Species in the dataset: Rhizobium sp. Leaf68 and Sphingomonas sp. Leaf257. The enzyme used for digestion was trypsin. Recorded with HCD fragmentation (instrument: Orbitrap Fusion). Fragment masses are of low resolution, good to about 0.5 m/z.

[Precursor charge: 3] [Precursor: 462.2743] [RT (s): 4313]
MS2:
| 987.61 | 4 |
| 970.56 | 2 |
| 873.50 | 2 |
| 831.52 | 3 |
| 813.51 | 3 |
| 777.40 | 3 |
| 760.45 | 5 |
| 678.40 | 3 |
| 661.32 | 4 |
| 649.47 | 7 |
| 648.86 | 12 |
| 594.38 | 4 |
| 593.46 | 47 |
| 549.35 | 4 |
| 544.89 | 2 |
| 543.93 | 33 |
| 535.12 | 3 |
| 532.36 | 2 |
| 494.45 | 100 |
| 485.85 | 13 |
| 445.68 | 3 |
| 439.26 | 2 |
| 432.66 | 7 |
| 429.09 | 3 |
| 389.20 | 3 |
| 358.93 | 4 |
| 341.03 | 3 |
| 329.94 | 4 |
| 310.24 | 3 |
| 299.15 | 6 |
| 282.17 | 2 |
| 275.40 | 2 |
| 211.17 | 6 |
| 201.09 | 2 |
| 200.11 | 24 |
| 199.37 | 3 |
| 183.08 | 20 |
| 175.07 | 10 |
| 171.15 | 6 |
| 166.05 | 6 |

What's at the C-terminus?
Arginine, i.e. R.

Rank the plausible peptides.
AQVVPLVEAFRR
Conf.: very high, 99%

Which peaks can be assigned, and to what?
175.07 [y1], 183.08 [b2-17], 200.11 [b2], 282.17 [b3-17], 299.15 [b3], 389.20 [y6^2], 494.45 [y8^2], 532.36 [y4-17], 543.93 [y9^2], 549.35 [y4], 593.46 [y10^2], 648.86 [y11-17^2 or y11-18^2], 661.32 [y5-17], 678.40 [y5], 760.45 [y6-17], 777.40 [y6], 873.50 [y7-17], 970.56 [y8-17], 987.61 [y8]

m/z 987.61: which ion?
The ion observed at m/z 987.61 is y8. It represents the last 8 residues (PLVEAFRR), charge 1+.

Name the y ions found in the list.
y1, y4, y5, y6, y8, y9 and y10.

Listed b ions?
b2 and b3.

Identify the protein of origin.
ATP phosphoribosyltransferase (hisG, A0A147INJ1, Sphingomonas sanguinis), residues 201 to 212.